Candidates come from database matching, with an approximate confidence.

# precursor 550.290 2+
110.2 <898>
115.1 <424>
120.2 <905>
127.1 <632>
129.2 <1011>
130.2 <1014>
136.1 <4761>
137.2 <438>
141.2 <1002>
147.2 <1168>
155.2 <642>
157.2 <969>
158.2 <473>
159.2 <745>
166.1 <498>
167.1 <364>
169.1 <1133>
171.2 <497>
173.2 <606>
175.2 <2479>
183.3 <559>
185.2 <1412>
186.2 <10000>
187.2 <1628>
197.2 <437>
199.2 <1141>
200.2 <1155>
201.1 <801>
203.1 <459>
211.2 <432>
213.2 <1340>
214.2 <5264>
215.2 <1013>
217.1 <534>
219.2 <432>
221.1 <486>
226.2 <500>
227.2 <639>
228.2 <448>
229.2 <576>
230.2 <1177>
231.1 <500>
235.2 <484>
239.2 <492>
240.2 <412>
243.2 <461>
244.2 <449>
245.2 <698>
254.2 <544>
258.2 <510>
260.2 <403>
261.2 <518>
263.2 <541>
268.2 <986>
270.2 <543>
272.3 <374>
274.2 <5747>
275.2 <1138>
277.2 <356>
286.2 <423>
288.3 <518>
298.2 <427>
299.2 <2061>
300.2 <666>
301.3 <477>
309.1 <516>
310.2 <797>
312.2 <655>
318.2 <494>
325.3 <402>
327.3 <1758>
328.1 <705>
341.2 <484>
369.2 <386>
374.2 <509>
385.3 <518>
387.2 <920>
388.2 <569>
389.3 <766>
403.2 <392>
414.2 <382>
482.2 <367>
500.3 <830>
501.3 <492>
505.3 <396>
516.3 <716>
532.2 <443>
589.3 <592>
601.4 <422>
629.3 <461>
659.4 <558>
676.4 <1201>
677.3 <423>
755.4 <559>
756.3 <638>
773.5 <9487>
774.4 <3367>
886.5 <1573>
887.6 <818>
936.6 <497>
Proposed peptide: NVLPSAEDVR, high
Mods: none; Formula: C46H78N14O17; Monoisotopic mass: 1098.5669 Da; Explained intensity: 48%; Source protein: Thymosin beta isoform X1 (551528, A0A7M7IHY4); Taxon: Apis mellifera; Measured neutral mass: 1098.565 Da
Explained peaks:
- 186.2: a2
- 773.5: y7
- 274.2: y2
- 214.2: b2
- 774.4: y7 isotope
- 175.2: y1
- 299.2: a3
- 327.3: b3
- 886.5: y8
- 676.4: y6
- 157.2: y1-18
- 387.2: y7^2
- 500.3: y4-18
- 887.6: y8 isotope
- 310.2: b3-17
- 389.3: y3
- 589.3: y5
- 755.4: y7-18
- 659.4: y6-17
- 197.2: b2-17
- 677.3: y6 isotope

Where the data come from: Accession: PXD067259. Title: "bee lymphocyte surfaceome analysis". Source organism: Apis mellifera. The sample: material: hemocytes; extract: cell-surface tryptic shaving peptides. Enzymatic digestion was performed using trypsin. The peptide ions were fragmented by HCD; the mass spectrometer was Orbitrap Exploris 240. Fragments were measured at unit resolution, so match them within 0.5 m/z.